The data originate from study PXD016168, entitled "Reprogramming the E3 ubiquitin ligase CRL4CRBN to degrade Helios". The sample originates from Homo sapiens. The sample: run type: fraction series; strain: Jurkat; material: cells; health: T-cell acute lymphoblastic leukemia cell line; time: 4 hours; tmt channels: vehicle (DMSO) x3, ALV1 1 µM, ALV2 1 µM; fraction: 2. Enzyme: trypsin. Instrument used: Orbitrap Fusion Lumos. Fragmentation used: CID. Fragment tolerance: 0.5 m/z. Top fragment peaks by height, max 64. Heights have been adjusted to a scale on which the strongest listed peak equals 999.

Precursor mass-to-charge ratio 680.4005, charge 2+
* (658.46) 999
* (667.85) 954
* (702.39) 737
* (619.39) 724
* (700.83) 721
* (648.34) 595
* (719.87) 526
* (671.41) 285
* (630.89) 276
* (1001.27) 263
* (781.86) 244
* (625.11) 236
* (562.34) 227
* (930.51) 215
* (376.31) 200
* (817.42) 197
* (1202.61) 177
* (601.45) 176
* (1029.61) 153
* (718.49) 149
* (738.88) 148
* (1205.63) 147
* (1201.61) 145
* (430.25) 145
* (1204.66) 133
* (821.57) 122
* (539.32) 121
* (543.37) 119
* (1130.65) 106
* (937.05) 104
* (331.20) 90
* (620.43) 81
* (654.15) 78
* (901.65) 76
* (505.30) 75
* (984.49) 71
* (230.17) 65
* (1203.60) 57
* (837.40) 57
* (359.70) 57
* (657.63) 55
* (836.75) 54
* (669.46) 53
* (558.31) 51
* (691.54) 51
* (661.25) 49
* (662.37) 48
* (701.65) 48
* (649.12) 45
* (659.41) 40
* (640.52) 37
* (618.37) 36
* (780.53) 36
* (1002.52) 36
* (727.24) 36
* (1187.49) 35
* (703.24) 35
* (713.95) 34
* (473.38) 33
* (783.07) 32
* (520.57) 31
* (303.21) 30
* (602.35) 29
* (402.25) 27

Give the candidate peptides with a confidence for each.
{"[+229.1629]-TVLDYYK[+229.1629]": "confident"}

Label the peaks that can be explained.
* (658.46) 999 b4
* (667.85) 954 ?
* (702.39) 737 y3
* (619.39) 724 ?
* (700.83) 721 ?
* (648.34) 595 ?
* (719.87) 526 ?
* (671.41) 285 precursor-18^2+
* (630.89) 276 ?
* (1001.27) 263 ?
* (781.86) 244 ?
* (625.11) 236 ?
* (562.34) 227 ?
* (930.51) 215 y5
* (376.31) 200 y1
* (817.42) 197 y4
* (1202.61) 177 ?
* (601.45) 176 ?
* (1029.61) 153 y6
* (718.49) 149 ?
* (738.88) 148 ?
* (1205.63) 147 ?
* (1201.61) 145 ?
* (430.25) 145 b2
* (1204.66) 133 ?
* (821.57) 122 b5
* (539.32) 121 y2
* (543.37) 119 b3
* (1130.65) 106 ?
* (937.05) 104 ?
* (331.20) 90 b1
* (620.43) 81 ?
* (654.15) 78 ?
* (901.65) 76 ?
* (505.30) 75 ?
* (984.49) 71 b6
* (230.17) 65 ?
* (1203.60) 57 ?
* (837.40) 57 ?
* (359.70) 57 ?
* (657.63) 55 ?
* (836.75) 54 ?
* (669.46) 53 ?
* (558.31) 51 ?
* (691.54) 51 ?
* (661.25) 49 ?
* (662.37) 48 ?
* (701.65) 48 ?
* (649.12) 45 ?
* (659.41) 40 b4 isotope
* (640.52) 37 b4-18
* (618.37) 36 ?
* (780.53) 36 ?
* (1002.52) 36 ?
* (727.24) 36 ?
* (1187.49) 35 ?
* (703.24) 35 y3 isotope
* (713.95) 34 ?
* (473.38) 33 ?
* (783.07) 32 ?
* (520.57) 31 ?
* (303.21) 30 a1
* (602.35) 29 ?
* (402.25) 27 a2